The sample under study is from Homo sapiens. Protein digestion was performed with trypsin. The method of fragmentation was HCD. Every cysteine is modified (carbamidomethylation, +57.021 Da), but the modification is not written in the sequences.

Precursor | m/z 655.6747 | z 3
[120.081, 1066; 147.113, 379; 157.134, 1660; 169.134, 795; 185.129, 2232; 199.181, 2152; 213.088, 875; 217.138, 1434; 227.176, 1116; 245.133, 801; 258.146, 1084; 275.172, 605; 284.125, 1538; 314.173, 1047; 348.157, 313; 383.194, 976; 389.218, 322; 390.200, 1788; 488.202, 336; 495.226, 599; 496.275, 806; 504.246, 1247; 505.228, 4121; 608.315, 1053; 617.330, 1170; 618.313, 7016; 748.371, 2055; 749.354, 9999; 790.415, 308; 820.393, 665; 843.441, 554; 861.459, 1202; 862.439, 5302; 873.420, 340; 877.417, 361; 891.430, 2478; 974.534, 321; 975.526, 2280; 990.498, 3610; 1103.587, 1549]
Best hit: IAEFFPDAVLIMLDN[Deamidated]QK
Estimated confidence: 90%
Other candidates: IAEFFPDAVLIMLDNQ[Deamidated]K [5%]
Too few site-determining ions to place the modification firmly.
Calculated mass: 1963.9965 Da
Precursor mass error: +2.9 ppm
Share of listed intensity explained: 86%
Organism: Homo sapiens
Order not fixed by the main ion series: I1-A2, P6-D7
Marked peaks, taking the likeliest candidate: 120.081 = F immonium, 147.113 = y1, 157.134 = a2, 185.129 = b2, 199.181 = int. LI-CO, 213.088 = int. PD, 217.138 = int. IM-CO, 227.176 = int. LI, 245.133 = int. IM, 258.146 = y2-NH3, 275.172 = y2, 284.125 = int. PDA, 314.173 = b3, 348.157 = int. AEF, 383.194 = int. PDAV, 390.200 = y3, 488.202 = y4-NH3, 495.226 = int. AEFF, 505.228 = y4, 608.315 = b5, 618.313 = y5, 749.354 = y6, 820.393 = b7, 862.439 = y7, 873.420 = b8-H2O, 891.430 = b8, 975.526 = y8, 990.498 = b9, 1103.587 = b10